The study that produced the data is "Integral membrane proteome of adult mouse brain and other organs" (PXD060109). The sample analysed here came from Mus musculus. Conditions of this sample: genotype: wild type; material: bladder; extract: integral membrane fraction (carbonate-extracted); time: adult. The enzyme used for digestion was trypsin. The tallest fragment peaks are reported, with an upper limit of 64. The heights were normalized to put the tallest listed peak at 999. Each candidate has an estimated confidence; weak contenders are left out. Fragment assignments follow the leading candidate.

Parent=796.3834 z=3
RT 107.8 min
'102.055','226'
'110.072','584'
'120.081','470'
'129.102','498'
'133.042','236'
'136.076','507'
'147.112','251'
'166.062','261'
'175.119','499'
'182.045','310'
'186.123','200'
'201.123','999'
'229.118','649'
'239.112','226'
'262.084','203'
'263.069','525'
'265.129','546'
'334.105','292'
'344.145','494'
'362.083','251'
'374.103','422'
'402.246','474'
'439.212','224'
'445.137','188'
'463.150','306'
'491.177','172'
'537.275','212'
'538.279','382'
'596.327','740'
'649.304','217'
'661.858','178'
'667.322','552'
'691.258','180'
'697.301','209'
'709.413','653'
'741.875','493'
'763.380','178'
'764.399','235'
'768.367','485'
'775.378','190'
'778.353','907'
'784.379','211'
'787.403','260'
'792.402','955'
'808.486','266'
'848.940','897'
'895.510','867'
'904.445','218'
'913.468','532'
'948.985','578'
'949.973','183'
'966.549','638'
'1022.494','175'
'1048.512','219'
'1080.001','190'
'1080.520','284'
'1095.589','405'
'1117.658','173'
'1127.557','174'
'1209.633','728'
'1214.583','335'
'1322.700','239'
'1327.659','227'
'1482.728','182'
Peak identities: y1 +R at 175.119; y3 +NL at 402.246; y4 +H[Carbamidomethyl] at 596.327; y5 +L at 709.413; y6 +V at 808.486; y7 +S at 895.510; y8 +A at 966.549; y9 +E at 1095.589; y10 +N at 1209.633; y11 +L at 1322.700; y11^2 at 661.858; y12 +C[Carbamidomethyl] at 1482.728; y12^2 at 741.875; y13^2 +T at 792.402; y14^2 +L at 848.940; y15^2 +E at 913.468; y16^2 +A at 948.985; y17^2 +M[Oxidation] at 1022.494; y18^2 +D at 1080.001; b2 +VE at 229.118; b3 +D at 344.145; b4 +M[Oxidation] at 491.177; b6 +AE at 691.258; y15-H2O^2 at 904.445; a2 at 201.123; int(TC[Carbamidomethyl]) at 262.084; int(DM[Oxidation]) at 263.069; int(DM[Oxidation]A) at 334.105; int(EDM[Oxidation]A) at 463.150; imm. E at 102.055; imm. H at 110.072; imm. C(cam) at 133.042
Top hit: VEDM[Oxidation]AELTC[Carbamidomethyl]LNEASVLH[Carbamidomethyl]NLR
How sure: moderate, 75%
Measured neutral mass: 2386.128 Da